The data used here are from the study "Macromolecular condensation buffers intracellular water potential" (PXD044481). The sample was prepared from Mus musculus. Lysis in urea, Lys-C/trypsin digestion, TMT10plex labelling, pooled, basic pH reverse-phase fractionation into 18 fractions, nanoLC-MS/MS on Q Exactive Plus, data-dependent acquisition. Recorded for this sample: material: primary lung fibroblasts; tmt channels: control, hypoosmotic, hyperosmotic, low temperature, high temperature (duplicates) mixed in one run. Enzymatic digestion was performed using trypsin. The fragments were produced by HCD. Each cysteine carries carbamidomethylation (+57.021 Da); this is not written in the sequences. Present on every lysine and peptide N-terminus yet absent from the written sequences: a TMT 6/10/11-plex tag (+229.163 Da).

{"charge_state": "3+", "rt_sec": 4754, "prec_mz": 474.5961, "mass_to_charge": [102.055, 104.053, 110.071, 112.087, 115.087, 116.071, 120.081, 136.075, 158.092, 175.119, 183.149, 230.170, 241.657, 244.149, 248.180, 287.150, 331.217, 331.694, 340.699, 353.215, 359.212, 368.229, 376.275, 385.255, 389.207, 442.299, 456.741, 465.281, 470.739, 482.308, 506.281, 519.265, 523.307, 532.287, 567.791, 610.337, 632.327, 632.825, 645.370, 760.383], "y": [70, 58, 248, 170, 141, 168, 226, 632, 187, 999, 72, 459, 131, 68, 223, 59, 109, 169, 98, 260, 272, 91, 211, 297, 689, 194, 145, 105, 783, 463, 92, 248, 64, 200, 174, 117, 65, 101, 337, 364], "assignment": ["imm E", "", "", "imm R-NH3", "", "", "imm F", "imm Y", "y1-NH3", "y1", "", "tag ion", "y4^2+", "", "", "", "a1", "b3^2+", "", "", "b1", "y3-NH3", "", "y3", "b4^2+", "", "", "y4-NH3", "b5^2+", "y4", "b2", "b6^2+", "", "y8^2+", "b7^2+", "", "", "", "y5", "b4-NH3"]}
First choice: EFRDYPPLR
ID confidence: very strong, 99%
Competing matches: none close
PTMs: only the fixed ones
Mass error: -0.1 ppm
Share of listed intensity explained: 76%
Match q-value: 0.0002
Neutral mass: 1420.766 Da
Stretches of unproven order: none